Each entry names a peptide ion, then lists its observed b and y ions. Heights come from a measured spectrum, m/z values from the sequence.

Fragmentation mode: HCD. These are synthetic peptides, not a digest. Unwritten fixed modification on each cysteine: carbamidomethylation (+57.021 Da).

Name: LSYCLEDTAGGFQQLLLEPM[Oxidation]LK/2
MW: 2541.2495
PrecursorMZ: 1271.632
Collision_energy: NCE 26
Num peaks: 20
504.285 999 y_4
524.217 70 b_4
633.328 310 y_5
746.412 240 y_6
766.344 20 b_6
859.496 140 y_7
881.371 70 b_7
972.580 70 y_8
982.419 70 b_8
1053.456 30 b_9
1100.638 80 y_9
1228.697 100 y_10
1375.765 30 y_11
1432.787 90 y_12
1489.808 260 y_13
1560.845 140 y_14
1570.684 30 b_14
1661.893 60 y_15
1776.920 70 y_16
1905.963 30 y_17

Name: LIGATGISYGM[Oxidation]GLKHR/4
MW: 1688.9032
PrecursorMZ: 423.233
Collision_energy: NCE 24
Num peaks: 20
175.119 50 y_1
227.175 40 b_2
284.197 10 b_3
312.178 50 y_2
326.504 30 y_8^3
355.515 80 y_9^3
379.211 20 y_6^2
407.721 360 y_7^2
440.273 30 y_3
445.899 20 y_12^3
489.253 290 y_8^2
513.303 200 b_6
532.769 999 y_9^2
589.311 40 y_10^2
610.378 40 y_5
617.822 60 y_11^2
626.387 30 b_7
668.346 20 y_12^2
732.375 20 y_14^2
814.435 30 y_7

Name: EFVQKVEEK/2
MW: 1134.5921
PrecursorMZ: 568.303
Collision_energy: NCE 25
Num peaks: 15
147.113 509 y_1
276.155 979 y_2
277.118 999 b_2
376.187 200 b_3
380.714 120 y_6^2
405.198 300 y_3
430.248 869 y_7^2
503.782 829 y_8^2
632.361 639 y_5
731.409 170 b_6
760.420 799 y_6
859.488 879 y_7
860.451 450 b_7
989.494 210 b_8
1006.557 30 y_8

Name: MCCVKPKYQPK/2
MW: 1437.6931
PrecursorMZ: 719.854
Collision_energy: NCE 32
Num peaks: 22
147.113 110 y_1
244.166 999 y_2
292.078 470 b_2
372.224 60 y_3
444.769 20 y_7^2
452.109 529 b_3
534.245 20 b_8^2
535.287 100 y_4
551.177 150 b_4
574.318 180 y_9^2
598.275 30 b_9^2
646.801 30 b_10^2
654.334 300 y_10^2
663.382 50 y_5
679.272 20 b_5
760.435 869 y_6
888.530 350 y_7
987.599 170 y_8
1067.484 90 b_8
1147.629 240 y_9
1195.542 400 b_9
1307.660 50 y_10

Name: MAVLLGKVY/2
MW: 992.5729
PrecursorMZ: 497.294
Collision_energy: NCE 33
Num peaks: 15
182.081 200 y_1
203.085 999 b_2
281.150 110 y_2
302.153 549 b_3
346.721 30 y_6^2
409.245 90 y_3
415.237 130 b_4
466.266 440 y_4
528.321 20 b_5
579.350 500 y_5
585.343 20 b_6
692.434 330 y_6
791.503 170 y_7
812.506 40 b_8
862.540 90 y_8

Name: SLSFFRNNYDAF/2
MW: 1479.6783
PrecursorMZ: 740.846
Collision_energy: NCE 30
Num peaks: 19
166.086 999 y_1
201.123 829 b_2
237.123 529 y_2
288.155 250 b_3
352.150 40 y_3
483.743 30 b_8^2
565.275 50 b_9^2
622.788 100 b_10^2
658.307 30 b_11^2
738.393 120 b_6
852.436 90 b_7
899.401 150 y_7
966.479 260 b_8
1046.469 260 y_8
1129.542 210 b_9
1193.537 170 y_9
1244.569 699 b_10
1280.569 509 y_10
1315.607 220 b_11